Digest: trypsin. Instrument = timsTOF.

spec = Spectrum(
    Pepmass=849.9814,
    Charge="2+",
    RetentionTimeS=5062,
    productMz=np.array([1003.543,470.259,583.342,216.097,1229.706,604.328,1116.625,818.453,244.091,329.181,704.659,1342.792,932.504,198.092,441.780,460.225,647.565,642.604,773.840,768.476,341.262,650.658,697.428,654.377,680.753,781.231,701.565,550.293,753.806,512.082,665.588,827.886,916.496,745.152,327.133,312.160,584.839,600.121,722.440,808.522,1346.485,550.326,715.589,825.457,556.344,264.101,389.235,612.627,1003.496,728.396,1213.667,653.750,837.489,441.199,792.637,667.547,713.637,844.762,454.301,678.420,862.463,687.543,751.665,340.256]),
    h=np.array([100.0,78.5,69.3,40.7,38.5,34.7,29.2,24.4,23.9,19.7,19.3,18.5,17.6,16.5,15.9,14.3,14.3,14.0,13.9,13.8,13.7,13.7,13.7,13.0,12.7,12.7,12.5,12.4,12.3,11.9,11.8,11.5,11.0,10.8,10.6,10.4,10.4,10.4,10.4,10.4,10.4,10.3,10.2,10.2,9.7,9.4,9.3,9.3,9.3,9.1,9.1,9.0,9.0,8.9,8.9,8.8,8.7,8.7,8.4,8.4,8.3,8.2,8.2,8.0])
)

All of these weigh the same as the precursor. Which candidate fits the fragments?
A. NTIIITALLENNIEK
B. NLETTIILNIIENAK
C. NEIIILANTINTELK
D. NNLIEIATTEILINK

C fits best.

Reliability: confident
Explained peaks:
* 216.097 = a2+
* 244.091 = b2+
* 329.181 = a3+
* 340.256 = internal-III
* 389.235 = y3+
* 470.259 = b4+
* 583.342 = b5+
* 604.328 = y5+
* 678.420 = b6-H2O+
* 818.453 = y7+
* 932.504 = y8+
* 1003.543 = y9+
* 1116.625 = y10+
* 1229.706 = y11+
* 1342.792 = y12+